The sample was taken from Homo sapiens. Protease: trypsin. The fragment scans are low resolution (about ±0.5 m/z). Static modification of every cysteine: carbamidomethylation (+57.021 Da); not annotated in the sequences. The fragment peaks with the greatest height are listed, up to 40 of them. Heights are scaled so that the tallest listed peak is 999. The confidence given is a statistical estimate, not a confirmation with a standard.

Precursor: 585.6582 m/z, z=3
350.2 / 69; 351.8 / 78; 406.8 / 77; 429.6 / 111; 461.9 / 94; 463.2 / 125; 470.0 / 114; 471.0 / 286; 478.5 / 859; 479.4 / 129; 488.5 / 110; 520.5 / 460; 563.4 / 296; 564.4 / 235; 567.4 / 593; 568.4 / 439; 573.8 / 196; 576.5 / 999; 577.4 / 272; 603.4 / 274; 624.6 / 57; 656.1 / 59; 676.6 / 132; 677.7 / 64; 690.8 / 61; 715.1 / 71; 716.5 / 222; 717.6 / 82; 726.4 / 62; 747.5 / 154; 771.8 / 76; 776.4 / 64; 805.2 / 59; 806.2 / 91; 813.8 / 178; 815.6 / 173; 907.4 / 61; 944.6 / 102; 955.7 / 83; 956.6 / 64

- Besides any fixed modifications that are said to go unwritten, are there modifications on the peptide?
  Yes. To be listed: oxidation on M4.

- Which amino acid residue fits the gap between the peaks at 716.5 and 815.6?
  The spacing comes out at 99.1. That corresponds to valine (V), residue mass 99.1.

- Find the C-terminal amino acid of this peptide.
  Lysine, symbol K.

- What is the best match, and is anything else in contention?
  KQAM[Oxidation]HSLQVLAQVTGK
Match confidence: 0.99
Next best: -

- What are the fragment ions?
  {"b6++": 350.2, "b7++": 406.8, "b8-H2O++": 461.9, "b8++": 471.0, "b9++": 520.5, "y11-H2O++": 563.4, "b10++": 576.5, "y6": 603.4, "b12++": 676.6, "y7": 716.5, "y7 isotope": 717.6, "b14++": 776.4, "y15++": 813.8, "y8": 815.6}

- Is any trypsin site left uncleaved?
  1 in total, after K1.

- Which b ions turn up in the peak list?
  b6, b7, b8, b9, b10, b12 and b14.

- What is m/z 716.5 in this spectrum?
  The peak at m/z 716.5 is the ion y7, which here means the last 7 residues (LAQVTGK), charge 1+.